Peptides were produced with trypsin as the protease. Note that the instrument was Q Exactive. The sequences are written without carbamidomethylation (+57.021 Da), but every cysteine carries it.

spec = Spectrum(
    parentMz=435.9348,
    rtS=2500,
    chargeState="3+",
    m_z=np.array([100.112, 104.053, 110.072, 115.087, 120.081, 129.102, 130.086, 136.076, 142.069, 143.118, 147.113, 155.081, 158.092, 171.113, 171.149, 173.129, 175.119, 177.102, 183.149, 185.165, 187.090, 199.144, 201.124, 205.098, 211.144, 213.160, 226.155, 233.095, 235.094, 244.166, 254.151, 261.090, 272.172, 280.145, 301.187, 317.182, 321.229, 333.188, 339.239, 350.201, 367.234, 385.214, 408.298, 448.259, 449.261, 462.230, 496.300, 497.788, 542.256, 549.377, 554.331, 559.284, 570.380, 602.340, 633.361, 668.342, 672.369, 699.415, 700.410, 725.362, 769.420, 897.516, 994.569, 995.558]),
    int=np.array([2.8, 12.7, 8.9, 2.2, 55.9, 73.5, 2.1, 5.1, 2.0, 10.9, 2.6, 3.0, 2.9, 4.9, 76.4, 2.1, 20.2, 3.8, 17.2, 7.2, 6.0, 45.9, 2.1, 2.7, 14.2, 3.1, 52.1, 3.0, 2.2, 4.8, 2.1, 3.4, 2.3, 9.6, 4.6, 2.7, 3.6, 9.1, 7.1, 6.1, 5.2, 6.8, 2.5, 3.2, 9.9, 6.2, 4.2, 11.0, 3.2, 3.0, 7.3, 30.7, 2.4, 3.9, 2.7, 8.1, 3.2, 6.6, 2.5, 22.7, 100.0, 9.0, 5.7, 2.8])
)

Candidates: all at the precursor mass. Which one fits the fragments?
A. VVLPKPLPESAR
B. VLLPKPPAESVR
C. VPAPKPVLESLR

Final answer: A, VVLPKPLPESAR. Matched ions (b and y): 14 for A, 2 for B and 1 for C.

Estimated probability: 99%
Explained peaks: y7 (769.420); a2 (171.149); internal PK (226.155); b2 (199.144); y5 (559.284); y1 (175.119); internal LP-CO (183.149); internal LP (211.144); y9^2+ (497.788); y8^2+ (449.261); y5^2+ (280.145); y3 (333.188); y8 (897.516); y10^2+ (554.331); internal VL-CO (185.165); internal LPK (339.239); y7^2+ (385.214); y4 (462.230); y9 (994.569); y6 (672.369); y5-NH3 (542.256); internal VL (213.160); y1-NH3 (158.092)
Apparently also in the isolation window: FGGYFGPK, charge 2, m/z 436.72; its peaks: y1 (147.113); b2 (205.098); y2 (244.166); y3 (301.187); y4 (448.259); y6 (668.342); y7 (725.362)